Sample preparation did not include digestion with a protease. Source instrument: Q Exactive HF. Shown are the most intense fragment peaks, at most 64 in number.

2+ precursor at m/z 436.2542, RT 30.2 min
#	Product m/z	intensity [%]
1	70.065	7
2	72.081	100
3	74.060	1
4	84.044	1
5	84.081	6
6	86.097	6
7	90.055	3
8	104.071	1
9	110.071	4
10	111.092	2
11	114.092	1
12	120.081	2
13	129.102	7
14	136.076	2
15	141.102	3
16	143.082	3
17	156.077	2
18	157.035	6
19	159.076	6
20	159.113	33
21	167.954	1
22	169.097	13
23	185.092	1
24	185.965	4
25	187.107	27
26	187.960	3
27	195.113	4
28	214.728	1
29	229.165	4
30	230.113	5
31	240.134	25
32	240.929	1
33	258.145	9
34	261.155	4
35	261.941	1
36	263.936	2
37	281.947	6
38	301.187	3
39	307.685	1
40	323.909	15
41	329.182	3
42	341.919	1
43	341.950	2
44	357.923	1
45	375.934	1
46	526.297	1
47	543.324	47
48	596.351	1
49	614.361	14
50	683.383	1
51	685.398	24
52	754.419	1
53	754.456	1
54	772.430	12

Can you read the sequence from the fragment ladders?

Given a precursor m/z of 436.2542 and a charge of 2+, the neutral mass equals 870.494 Da.

y series, C-terminal residue first, counted from water plus a proton (19.018):
y1 90.055: +71.037 = A
y? 543.324: +453.269 = a stretch that the mass alone does not identify
y? 614.361: +71.037 = A
y? 685.398: +71.037 = A
y? 772.430: +87.032 = S
Between the last y ion and the whole peptide (MH+): 99.07 = V

b series from the N-terminal end, starting value H+ (1.007):
b2 187.107: +186.100 = a mass that would fit S + V
b3 258.145: +71.038 = A
b4 329.182: +71.037 = A
b? 683.383: +354.201 = a stretch that the mass alone does not identify
Final b -> MH+ less water: 170.11 = a mass that would fit A + V, or G + L/I

Between the cleavages of b 683.383 and y 90.055, by the precursor mass: 99.07 = V

These steps get as far as VSAA[354.201 Da]VA, leaving the gaps open.

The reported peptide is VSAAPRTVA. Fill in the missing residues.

PRT weighs 354.202, for the gap of 354.201.
Whole peptide: calculated 870.492 Da, measured 870.494.

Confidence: 0.99
Annotation:
  90.06 y1
  543.32 y5
  614.36 y6
  307.69 y6^2
  685.40 y7
  772.43 y8
  187.11 b2
  258.15 b3
  329.18 b4
  683.38 b7
  526.30 y5-17
  596.35 y6-18
  754.42 y8-18
  169.10 b2-18
  240.13 b3-18
  159.11 a2
  301.19 a4
  143.08 internal AA
  159.08 internal SA
  230.11 internal SAA
  70.07 immonium P
  72.08 immonium V
  74.06 immonium T